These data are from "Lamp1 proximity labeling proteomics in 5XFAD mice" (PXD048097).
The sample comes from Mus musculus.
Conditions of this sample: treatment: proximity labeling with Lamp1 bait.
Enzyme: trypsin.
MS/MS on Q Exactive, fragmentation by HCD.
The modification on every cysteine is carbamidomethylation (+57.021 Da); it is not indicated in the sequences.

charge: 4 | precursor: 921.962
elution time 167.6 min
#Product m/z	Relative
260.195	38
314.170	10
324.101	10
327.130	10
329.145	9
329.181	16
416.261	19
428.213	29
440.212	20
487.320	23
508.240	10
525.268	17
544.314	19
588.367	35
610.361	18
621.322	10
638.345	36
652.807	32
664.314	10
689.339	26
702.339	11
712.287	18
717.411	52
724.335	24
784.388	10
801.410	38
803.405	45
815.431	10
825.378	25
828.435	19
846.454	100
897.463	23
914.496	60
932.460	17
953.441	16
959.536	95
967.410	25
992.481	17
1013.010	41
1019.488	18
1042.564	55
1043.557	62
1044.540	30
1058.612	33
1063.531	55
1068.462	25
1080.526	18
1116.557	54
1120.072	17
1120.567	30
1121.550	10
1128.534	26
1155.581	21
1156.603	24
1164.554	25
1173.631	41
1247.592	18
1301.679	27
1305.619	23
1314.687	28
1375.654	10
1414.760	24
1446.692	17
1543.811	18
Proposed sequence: VVDNPIYLSDMGAALTGAESHELQDVLEETNILK (confidence 0.99)
Modified residues: none
Explained intensity: 64%
Cleavages seen: 23 of 33
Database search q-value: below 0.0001
From protein: Lon protease homolog, mitochondrial (Lonp1, Q8CGK3)
Protein positions: 313-346
Organism: Mus musculus
Observed mass: 3683.819 Da
Fragment matches: y2 = 260.195, b3 = 314.170, internal DNP = 327.130, internal VDN = 329.145, internal TNI = 329.181, b4 = 428.213, internal DNPI = 440.212, y4 = 487.320, b5-NH3 = 508.240, b5 = 525.268, y5 = 588.367, b6-NH3 = 621.322, b6 = 638.345, y6 = 717.411, b7-NH3 = 784.388, b7 = 801.410, y7-H2O = 828.435, y7 = 846.454, b8-NH3 = 897.463, b8 = 914.496, y8 = 959.536, y18^2+ = 1013.010, y9 = 1058.612, y19^2+ = 1063.531, b10 = 1116.557, y20^2+ = 1120.072, y20^2+ M+1 = 1120.567, y21^2+ = 1155.581, y10-NH3 = 1156.603, y10 = 1173.631, b11 = 1247.592, y11 = 1301.679, b25-NH3^2+ = 1305.619, b13 = 1375.654, y12 = 1414.760, b14 = 1446.692, y13 = 1543.811